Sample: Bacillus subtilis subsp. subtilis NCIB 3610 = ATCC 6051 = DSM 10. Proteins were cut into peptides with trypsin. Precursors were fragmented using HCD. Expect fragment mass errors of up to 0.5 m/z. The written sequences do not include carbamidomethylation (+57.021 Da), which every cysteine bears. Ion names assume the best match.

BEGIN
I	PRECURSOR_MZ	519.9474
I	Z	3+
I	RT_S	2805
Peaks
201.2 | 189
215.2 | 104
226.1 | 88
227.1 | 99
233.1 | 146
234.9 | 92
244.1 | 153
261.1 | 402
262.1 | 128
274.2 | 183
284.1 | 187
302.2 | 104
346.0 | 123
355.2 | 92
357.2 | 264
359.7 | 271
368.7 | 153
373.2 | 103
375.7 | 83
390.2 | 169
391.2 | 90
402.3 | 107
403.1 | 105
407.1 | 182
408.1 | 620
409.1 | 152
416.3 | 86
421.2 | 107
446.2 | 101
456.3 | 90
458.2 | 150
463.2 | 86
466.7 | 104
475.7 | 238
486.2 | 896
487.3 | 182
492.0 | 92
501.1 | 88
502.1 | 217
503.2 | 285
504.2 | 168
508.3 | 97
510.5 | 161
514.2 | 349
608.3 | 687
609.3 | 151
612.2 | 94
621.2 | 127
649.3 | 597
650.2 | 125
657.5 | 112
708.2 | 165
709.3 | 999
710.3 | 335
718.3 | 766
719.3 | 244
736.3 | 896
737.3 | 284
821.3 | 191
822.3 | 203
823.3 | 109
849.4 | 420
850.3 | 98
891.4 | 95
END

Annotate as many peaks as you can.
261.1,y2 +NK
408.1,y3 +F
608.3,y5 +SI
709.3,y6 +T
355.2,y6(2+)
822.3,y7 +L
357.2,b3 +RSI
486.2,b4 +E
736.3,b6 +YS
368.7,b6(2+)
849.4,b7 +L
475.7,b8(2+) +T
390.2,y3-H2O
503.2,y4-H2O
227.1,b2-NH3
718.3,b6-H2O
649.3,b5 or b11(2+)
514.2,p-H2O(3+)
409.1,y3 M+1
487.3,b4 M+1
609.3,y5 M+1
710.3,y6 M+1
719.3,b6-H2O M+1
737.3,b6 M+1
823.3,y7 M+1
850.3,b7 M+1

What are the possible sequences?
RSIEYSLTSIFNK
Estimated confidence: very high